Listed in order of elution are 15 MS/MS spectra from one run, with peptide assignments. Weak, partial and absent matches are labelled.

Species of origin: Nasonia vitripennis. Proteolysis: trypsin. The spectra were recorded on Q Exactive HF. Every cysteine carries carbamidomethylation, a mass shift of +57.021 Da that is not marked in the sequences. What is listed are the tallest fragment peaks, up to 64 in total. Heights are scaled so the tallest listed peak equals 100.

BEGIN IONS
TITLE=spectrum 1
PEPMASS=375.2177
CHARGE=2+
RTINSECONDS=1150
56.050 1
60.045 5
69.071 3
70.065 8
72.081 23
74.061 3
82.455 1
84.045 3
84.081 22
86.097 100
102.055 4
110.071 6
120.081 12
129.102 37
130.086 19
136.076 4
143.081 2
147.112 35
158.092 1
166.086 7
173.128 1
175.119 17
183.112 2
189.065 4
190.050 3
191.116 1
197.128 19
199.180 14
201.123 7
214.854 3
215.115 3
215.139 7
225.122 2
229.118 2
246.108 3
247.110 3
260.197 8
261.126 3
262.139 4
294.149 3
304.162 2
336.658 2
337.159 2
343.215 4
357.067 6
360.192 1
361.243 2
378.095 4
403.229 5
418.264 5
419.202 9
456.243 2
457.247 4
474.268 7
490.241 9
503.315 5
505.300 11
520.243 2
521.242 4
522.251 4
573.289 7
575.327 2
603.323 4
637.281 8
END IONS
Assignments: no assignments
Assignment: unidentified

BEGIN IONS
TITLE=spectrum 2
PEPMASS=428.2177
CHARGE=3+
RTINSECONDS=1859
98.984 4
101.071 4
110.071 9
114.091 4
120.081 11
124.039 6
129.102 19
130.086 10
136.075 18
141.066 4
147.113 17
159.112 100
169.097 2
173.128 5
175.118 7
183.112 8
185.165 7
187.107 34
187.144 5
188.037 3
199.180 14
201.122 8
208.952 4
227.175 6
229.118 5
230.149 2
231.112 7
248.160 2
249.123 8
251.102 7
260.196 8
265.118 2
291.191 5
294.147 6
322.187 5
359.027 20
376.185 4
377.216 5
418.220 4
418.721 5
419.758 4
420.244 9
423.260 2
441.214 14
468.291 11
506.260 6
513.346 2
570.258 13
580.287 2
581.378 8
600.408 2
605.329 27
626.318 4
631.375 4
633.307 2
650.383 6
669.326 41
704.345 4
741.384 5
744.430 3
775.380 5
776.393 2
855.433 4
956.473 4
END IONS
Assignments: no assignments
Assignment: no reliable match

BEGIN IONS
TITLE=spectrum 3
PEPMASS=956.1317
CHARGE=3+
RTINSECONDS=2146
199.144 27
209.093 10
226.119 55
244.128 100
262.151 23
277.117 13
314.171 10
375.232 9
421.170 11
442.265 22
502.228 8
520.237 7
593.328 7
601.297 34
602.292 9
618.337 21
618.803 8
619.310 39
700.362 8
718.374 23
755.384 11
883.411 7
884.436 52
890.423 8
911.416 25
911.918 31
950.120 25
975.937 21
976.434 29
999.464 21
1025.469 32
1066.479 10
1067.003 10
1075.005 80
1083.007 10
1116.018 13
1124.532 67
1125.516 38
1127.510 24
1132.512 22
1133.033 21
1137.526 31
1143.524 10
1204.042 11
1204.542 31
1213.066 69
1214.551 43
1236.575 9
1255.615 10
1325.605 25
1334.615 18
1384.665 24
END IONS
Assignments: no assignments
Assignment: unassigned

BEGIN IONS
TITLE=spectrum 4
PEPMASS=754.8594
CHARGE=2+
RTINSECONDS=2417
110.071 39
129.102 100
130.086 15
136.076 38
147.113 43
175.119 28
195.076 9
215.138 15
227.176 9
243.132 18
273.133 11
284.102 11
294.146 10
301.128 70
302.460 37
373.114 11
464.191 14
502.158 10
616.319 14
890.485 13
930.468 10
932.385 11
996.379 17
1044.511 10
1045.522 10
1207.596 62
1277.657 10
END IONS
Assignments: no assignments
Assignment: unidentified

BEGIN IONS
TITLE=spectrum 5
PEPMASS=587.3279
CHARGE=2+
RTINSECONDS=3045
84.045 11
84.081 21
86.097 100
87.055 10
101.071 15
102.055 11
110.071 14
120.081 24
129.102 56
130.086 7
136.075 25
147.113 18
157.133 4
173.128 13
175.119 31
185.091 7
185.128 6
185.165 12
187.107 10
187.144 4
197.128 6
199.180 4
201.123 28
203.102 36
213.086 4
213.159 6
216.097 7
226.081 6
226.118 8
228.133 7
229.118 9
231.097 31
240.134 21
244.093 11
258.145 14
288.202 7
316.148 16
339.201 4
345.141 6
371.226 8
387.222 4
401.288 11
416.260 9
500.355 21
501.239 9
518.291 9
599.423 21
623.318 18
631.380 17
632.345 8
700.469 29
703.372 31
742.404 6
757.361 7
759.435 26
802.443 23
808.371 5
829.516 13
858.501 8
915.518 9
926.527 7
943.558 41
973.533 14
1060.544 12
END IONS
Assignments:
* 84.045 = imm E-H2O
* 86.097 = imm L/I
* 101.071 = imm Q
* 102.055 = imm E
* 173.128 = a2
* 175.119 = y1
* 201.123 = b2
* 288.202 = y2
* 316.148 = b3
* 518.291 = y4
* 631.380 = y5
* 742.404 = y6-NH3
* 759.435 = y6
* 858.501 = y7
* 973.533 = y8
* 1060.544 = y9
Assignment: LSDVQIETLR
Certainty: firm
Further peaks fit a co-eluting peptide: TENETVVLLR, charge 2, m/z 587.33; its peaks: b2 231.097, b3 345.141, y3 401.288, y4 500.355, y5 599.423, y6 700.469, y7 829.516, y8 943.558

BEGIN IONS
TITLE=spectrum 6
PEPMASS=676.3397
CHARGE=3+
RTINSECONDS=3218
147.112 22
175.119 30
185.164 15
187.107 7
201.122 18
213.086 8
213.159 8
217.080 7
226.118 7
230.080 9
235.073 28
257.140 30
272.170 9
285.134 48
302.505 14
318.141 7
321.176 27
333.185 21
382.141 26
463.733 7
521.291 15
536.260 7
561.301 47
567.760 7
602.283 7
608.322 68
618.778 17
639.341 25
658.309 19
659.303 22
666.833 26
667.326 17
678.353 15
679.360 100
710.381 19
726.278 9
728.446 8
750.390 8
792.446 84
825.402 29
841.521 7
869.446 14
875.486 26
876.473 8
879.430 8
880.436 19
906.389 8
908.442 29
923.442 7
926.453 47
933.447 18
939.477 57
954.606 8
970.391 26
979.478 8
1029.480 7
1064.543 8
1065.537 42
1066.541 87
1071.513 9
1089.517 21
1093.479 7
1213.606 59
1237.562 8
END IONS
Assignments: no assignments
Assignment: no confident match
Several fragments fit a peptide of similar m/z: KPDANIADTYM(+15.99)LASTVSSK, charge 3, m/z 676.67; its peaks: y1 147.112, y3 321.176, y5 521.291, y6 608.322, y7 679.360, b7 710.381, y8 792.446, b9 926.453, y9 939.477, b10 1089.517

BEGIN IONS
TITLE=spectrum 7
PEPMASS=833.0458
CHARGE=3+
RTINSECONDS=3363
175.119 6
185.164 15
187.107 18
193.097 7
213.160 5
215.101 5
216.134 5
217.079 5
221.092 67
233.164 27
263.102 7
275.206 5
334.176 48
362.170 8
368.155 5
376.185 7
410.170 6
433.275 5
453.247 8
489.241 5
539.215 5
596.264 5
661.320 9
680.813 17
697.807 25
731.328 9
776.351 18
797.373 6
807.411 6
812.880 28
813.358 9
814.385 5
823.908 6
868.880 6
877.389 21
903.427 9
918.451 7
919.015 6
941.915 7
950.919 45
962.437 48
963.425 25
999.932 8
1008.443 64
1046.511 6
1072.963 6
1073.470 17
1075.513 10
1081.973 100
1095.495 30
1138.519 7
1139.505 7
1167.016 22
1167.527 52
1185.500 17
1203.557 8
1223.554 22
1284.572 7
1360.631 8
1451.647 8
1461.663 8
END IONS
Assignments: no assignments
Assignment: not identified

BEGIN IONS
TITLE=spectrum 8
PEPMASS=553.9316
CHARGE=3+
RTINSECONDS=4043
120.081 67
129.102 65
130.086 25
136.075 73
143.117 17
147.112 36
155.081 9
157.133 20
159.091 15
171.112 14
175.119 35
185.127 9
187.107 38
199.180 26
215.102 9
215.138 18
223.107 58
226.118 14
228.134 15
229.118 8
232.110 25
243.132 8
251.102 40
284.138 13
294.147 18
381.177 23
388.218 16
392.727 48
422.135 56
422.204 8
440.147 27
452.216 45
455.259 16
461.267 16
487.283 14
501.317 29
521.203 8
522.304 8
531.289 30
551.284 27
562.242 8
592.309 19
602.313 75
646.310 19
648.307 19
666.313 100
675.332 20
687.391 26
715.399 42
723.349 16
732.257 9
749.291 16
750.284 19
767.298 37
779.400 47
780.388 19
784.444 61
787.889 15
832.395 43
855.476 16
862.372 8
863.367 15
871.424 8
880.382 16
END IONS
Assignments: no assignments
Assignment: none found
Several fragments fit a peptide of similar m/z: EYM(+15.99)VNNLIDVASM(+15.99)K, charge 3, m/z 553.60; its peaks: y1 147.112, y2 294.147, y3 381.177, b3 440.147, y4 452.216, y5 551.284, y6 666.313, b6 767.298, y7 779.400, b7 880.382

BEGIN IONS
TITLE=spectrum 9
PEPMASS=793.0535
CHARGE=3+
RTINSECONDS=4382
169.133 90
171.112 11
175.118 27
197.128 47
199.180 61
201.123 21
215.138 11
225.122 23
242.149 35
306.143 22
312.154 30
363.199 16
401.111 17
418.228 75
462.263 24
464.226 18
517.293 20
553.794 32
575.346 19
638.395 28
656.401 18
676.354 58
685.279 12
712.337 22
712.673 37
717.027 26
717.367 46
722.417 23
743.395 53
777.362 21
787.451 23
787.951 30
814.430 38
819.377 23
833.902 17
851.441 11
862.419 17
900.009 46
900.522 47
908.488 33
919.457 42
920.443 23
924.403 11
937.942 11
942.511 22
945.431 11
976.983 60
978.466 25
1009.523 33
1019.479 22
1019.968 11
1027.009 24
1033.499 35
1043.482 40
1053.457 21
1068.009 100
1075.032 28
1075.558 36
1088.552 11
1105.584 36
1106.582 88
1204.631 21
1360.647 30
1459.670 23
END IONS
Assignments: no assignments
Assignment: no peptide assigned

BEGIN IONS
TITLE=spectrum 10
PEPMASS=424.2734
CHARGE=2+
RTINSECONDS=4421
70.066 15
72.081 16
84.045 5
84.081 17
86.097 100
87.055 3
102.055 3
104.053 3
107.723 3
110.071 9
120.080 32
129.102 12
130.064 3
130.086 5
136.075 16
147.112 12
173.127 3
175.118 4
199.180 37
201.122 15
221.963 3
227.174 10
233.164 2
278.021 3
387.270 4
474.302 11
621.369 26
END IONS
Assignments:
* 72.081 = imm V
* 86.097 = imm L/I
* 120.080 = imm F
* 173.127 = SL-CO internal
* 175.118 = y1
* 199.180 = a2
* 201.122 = SL internal
* 227.174 = b2
* 387.270 = y3
* 474.302 = y4
* 621.369 = y5
Assignment: LLFSLVR
Certainty: fair

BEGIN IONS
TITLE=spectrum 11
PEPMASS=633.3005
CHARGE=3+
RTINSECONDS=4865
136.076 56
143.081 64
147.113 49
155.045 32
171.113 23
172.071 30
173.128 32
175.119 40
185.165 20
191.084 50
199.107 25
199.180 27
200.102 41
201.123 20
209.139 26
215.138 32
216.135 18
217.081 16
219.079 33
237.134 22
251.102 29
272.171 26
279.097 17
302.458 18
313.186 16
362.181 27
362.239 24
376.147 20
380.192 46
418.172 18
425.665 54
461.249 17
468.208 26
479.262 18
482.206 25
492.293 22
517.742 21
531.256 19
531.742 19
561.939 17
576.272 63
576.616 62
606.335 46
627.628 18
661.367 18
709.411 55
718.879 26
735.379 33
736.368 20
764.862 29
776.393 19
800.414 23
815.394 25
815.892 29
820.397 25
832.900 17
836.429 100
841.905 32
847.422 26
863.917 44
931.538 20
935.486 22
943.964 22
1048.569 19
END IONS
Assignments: no assignments
Assignment: none found

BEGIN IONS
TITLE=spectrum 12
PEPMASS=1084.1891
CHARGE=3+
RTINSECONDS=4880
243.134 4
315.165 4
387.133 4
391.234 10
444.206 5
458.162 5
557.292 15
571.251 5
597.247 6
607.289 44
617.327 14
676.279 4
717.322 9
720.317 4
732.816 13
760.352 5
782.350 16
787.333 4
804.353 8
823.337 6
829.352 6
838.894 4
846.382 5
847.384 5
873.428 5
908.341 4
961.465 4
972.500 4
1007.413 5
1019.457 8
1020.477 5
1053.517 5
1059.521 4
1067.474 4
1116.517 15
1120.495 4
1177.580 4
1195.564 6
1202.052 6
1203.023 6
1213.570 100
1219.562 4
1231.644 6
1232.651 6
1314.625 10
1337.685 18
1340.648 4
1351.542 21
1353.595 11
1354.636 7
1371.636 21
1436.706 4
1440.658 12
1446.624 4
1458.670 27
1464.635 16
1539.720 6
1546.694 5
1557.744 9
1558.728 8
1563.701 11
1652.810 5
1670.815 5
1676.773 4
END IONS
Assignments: no assignments
Assignment: no confident match

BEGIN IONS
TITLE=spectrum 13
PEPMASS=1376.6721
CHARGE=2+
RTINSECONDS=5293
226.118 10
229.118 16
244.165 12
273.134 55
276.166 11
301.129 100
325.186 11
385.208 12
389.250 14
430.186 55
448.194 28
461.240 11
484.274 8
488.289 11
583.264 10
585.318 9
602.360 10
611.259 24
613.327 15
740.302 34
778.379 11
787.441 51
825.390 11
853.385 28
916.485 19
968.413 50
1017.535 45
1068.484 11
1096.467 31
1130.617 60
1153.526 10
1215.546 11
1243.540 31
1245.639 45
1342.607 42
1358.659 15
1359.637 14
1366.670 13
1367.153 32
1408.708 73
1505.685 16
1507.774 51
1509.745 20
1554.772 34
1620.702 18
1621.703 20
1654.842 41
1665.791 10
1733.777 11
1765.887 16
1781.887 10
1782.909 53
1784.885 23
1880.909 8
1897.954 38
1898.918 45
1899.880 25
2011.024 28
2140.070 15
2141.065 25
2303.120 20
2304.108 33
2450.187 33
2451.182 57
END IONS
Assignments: no assignments
Assignment: no peptide assigned

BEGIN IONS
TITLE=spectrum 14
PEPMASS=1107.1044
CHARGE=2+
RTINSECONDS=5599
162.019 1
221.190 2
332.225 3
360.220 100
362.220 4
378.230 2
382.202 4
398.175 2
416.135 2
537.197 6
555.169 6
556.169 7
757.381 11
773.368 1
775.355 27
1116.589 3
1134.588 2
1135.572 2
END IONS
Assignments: no assignments
Assignment: not identified

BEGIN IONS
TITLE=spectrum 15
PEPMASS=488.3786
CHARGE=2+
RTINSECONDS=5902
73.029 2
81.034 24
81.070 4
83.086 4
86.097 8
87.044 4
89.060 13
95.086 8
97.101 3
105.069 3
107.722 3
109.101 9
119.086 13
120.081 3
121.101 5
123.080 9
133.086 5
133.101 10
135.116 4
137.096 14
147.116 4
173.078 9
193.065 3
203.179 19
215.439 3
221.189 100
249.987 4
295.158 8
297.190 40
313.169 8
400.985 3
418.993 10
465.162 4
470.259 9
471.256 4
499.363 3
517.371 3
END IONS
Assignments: no assignments
Assignment: unknown